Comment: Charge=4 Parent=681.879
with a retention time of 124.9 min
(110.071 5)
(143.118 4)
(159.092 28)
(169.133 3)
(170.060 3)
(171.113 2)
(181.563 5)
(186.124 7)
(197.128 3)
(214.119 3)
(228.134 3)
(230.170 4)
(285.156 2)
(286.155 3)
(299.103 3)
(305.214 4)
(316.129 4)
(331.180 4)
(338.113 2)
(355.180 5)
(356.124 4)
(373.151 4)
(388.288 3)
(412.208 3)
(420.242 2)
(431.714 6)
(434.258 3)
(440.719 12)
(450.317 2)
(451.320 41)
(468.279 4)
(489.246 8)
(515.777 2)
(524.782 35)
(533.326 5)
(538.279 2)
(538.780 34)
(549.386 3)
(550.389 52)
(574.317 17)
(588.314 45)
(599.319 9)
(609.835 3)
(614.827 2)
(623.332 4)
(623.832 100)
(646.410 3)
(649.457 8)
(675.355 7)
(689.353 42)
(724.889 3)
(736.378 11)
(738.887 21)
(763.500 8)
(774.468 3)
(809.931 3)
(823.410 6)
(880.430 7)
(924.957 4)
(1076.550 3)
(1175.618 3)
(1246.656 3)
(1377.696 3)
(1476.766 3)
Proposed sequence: (tmtpro)-YMHSGPVVAMVWEGLNVVK(tmtpro)
Probability correct: 99%
Mods: a TMTpro tag on the N-terminus and a TMTpro tag on K19
Formula: C113[13C]14H200N26[15N]4O31S2
Theoretical neutral mass: 2723.4788 Da
Matched intensity: 80%
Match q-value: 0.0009
Observed mass: 2723.487 Da
Order not shown by the fragments: W12-G14
Identified fragments:
- immonium H, 110.071
- internal VA-CO, 143.118
- immonium W, 159.092
- internal PV-CO, 169.133
- internal VA, 171.113
- internal NV-CO, 186.124
- internal PV, 197.128
- internal NV, 214.119
- internal LN, 228.134
- internal GLN, 285.156
- internal VW, 286.155
- tag ion, 305.214
- internal WE, 316.129
- internal WEG, 373.151
- b4^2, 412.208
- b5-H2O^2, 431.714
- b5^2, 440.719
- y1, 451.320
- b1, 468.279
- b6^2, 489.246
- b7^2, 538.780
- y2, 550.389
- b8^2, 588.314
- b2, 599.319
- b9-H2O^2, 614.827
- b9^2, 623.832
- y3, 649.457
- b10^2, 689.353
- b3, 736.378
- b11^2, 738.887
- y4, 763.500
- b4, 823.410
- b5, 880.430
- b14^2, 924.957
- b7, 1076.550
- b8, 1175.618
- b9, 1246.656
- b10, 1377.696
- b11, 1476.766

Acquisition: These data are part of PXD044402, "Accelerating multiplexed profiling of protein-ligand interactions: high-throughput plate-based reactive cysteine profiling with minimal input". Taxonomy: Homo sapiens. Sample details: strain: HEK293T; material: cell lysate; extract: DBIA-labelled cysteine peptides, streptavidin enrichment. The enzyme used for digestion was trypsin. Data were collected with HCD fragmentation on Orbitrap Eclipse.